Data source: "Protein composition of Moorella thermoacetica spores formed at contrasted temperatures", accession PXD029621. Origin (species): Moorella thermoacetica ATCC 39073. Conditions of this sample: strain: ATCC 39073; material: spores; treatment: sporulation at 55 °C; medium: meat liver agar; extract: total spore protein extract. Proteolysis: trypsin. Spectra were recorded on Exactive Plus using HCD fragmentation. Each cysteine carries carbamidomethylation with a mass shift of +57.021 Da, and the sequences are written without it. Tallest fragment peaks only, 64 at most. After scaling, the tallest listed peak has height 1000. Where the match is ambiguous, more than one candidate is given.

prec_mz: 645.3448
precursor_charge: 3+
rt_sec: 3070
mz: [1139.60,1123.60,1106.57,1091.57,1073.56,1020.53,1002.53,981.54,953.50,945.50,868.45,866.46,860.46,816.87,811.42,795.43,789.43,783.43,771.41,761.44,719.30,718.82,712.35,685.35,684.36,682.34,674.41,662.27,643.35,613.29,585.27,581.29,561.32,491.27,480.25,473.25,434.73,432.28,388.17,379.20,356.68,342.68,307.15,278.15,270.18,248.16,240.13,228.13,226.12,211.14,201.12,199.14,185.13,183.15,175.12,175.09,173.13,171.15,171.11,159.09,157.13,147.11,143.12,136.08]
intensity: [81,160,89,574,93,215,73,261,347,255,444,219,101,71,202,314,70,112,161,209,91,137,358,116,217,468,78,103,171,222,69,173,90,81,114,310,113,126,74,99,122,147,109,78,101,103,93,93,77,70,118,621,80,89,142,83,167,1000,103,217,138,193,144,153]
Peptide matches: {"ACRPQVVGLSALTTTTMK": "very strong, 99%"}
Mods: only the fixed ones
Elemental formula: C81H144N24O26S2
Monoisotopic mass: 1933.0125 Da
Bonds covered: 14 of 17
Observed mass: 1933.013 Da
Residues whose order the peaks leave open: A1-R3, P4-Q5
Peaks accounted for:
* 147.11 = y1
* 278.15 = y2
* 379.20 = y3
* 480.25 = y4
* 581.29 = y5
* 682.34 = y6
* 795.43 = y7
* 866.46 = y8
* 953.50 = y9
* 1123.60 = y11
* 388.17 = b3
* 613.29 = b5
* 307.15 = b5^2+
* 712.35 = b6
* 356.68 = b6^2+
* 811.42 = b7
* 868.45 = b8
* 434.73 = b8^2+
* 491.27 = b9^2+
* 1139.60 = b11
* 1106.57 = y11-NH3
* 684.36 = a6
* 783.43 = a7
* 270.18 = int VGL